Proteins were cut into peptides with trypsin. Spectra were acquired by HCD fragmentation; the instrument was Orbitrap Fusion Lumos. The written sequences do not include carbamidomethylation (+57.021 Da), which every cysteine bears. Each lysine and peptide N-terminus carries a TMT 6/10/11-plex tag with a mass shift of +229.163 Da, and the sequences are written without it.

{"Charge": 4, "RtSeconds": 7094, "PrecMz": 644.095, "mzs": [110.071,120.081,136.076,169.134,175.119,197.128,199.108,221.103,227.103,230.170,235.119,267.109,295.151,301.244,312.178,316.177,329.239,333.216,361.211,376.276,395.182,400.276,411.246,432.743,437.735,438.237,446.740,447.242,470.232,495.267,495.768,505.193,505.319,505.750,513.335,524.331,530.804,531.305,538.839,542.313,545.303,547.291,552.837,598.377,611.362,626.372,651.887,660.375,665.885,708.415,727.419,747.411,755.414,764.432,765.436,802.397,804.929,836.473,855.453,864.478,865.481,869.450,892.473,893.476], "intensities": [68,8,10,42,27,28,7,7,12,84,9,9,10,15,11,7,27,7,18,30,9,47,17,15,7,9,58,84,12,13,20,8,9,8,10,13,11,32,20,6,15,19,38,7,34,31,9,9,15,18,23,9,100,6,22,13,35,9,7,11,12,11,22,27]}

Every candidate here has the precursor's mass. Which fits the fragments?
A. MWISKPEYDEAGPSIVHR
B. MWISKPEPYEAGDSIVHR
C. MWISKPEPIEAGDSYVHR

A, MWISKPEYDEAGPSIVHR. Ion types: b and y; matched: 16 for A, 11 for B and 9 for C.

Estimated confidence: almost certain, 99%
Ion assignments: 175.119 is y1 | 312.178 is y2 | 411.246 is y3 | 524.331 is y4 | 611.362 is y5 | 708.415 is y6 | 765.436 is y7 | 836.473 is y8 | 361.211 is b1 | 547.291 is b2 | 660.375 is b3 | 747.411 is b4 | 552.837 is b5^2 | 665.885 is b7^2 | 804.929 is b9^2 | 869.450 is b10^2 | 295.151 is y2-NH3 | 333.216 is a1 | 505.193 is internal PEYD | 110.071 is imm H | 136.076 is imm Y | 230.170 is tag ion